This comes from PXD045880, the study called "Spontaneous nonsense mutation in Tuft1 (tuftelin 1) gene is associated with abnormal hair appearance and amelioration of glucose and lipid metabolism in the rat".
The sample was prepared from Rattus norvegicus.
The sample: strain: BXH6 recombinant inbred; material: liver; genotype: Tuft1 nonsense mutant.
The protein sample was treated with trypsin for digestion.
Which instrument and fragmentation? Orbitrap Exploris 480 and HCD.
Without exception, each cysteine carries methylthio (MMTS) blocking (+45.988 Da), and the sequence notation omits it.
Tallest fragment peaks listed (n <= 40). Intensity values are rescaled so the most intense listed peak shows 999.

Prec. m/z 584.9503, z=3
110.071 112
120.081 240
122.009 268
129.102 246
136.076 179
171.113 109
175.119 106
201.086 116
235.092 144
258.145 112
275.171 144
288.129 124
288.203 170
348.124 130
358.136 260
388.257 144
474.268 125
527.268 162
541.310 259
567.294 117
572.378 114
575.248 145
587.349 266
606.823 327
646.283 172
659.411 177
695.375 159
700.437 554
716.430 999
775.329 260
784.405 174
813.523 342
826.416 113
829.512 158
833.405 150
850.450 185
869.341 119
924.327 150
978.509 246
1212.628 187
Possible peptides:
1. QVAEM[Oxidation]AECIGSALIQK (confidence 0.99)
Calculated monoisotopic mass: 1751.8256 Da
Bonds covered: 9 of 15
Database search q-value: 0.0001
Taxon: Rattus norvegicus
Residues the ladder does not order: Q1-M5, A12-L13, Q15-K16
Labelled peaks: 129.102 = y1-H2O+, 258.145 = y2-NH3+, 275.171 = y2+, 348.124 = int(AEM[Oxidation]), 388.257 = y3+, 572.378 = y5+, 575.248 = b5+, 646.283 = b6+, 659.411 = y6+, 716.430 = y7+, 775.329 = b7+, 829.512 = y8+, 924.327 = b8+, 978.509 = y9+